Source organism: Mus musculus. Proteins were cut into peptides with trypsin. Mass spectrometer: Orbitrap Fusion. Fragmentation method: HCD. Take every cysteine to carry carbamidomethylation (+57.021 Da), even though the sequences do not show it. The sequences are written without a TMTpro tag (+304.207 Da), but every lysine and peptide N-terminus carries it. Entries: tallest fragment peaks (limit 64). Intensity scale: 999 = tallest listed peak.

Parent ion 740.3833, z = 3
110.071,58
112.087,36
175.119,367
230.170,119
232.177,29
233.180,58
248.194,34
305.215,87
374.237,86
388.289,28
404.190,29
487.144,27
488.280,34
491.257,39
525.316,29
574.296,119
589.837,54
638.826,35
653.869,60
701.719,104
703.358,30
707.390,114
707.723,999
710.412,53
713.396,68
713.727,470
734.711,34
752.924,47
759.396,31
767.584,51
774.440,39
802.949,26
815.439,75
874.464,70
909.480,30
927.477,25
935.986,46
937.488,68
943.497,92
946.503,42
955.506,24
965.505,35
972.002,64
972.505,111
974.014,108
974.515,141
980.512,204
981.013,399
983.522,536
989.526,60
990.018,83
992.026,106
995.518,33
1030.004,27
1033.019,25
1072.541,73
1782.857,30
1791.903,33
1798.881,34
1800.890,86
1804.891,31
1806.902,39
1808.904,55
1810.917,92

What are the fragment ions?
175.119 is y1, 404.190 is y3, 574.296 is y5, 815.439 is y7, 943.497 is y8, 1072.541 is y9, 752.924 is y10++, 874.464 is y12++, 638.826 is b5++, 759.396 is b7++, 965.505 is b11++, 488.280 is b2-H3PO4, 525.316 is b4-H3PO4++, 589.837 is b5-H3PO4++, 653.869 is b6-H3PO4++, 710.412 is b7-H3PO4++, 774.440 is b8-H3PO4++, 802.949 is b9-H3PO4++, 707.723 is precursor-H3PO4+++, 734.711 is precursor-NH3+++, 112.087 is imm R-NH3, 305.215 is whole tag

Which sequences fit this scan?
S(ph)NEKEQLQGLNDR (confidence 0.99)

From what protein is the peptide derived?
Neurofilament medium polypeptide (Nefm, P08553), residues 97 to 109.

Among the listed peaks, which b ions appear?
b5, b7 and b11.

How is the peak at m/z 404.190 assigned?
The annotation at m/z 404.190 is y3, which stands for the last 3 residues (NDR), charge 1+.

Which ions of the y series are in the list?
y1, y3, y5, y7, y8, y9, y10 and y12.